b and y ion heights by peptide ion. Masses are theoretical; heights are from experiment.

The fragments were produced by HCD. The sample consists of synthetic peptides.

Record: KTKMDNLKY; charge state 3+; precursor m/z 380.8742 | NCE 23
'182.081': 548 "y1"
'230.150': 102 "b2"
'302.660': 132 "b5^2"
'310.176': 126 "y2"
'358.245': 23 "b3"
'416.223': 40 "b7^2"
'423.260': 91 "y3"
'456.236': 107 "y7^2"
'480.271': 225 "b8^2"
'489.285': 620 "b4"
'506.760': 1000 "y8^2"
'537.303': 192 "y4"
'604.312': 29 "b5"
'652.330': 119 "y5"
'783.371': 140 "y6"
'831.439': 211 "b7"

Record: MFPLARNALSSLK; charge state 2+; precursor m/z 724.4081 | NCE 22
'147.113': 314 "y1"
'260.197': 188 "y2"
'279.116': 197 "b2"
'347.229': 86 "y3"
'434.261': 161 "y4"
'585.354': 1000 "y11^2"
'716.391': 375 "b6"
'1014.555': 137 "b9"
'1101.587': 111 "b10"
'1169.700': 253 "y11"
'1188.619': 222 "b11"
'1301.703': 312 "b12"

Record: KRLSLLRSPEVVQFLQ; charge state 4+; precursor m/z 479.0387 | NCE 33
'147.076': 1000 "y1"
'200.139': 1 "b5^3"
'243.163': 2 "b4^2"
'260.160': 106 "y2"
'285.203': 8 "b2"
'299.705': 1 "b5^2"
'351.229': 1 "b9^3"
'394.244': 32 "b10^3"
'398.287': 1 "b3"
'407.229': 4 "y3"
'427.266': 64 "b11^3"
'434.298': 5 "b7^2"
'460.289': 42 "b12^3"
'477.814': 5 "b8^2"
'502.975': 22 "b13^3"
'526.340': 1 "b9^2"
'551.998': 18 "b14^3"
'590.862': 221 "b10^2"
'640.396': 572 "b11^2"
'689.930': 463 "b12^2"
'753.959': 744 "b13^2"
'827.494': 224 "b14^2"
'867.589': 1 "b7"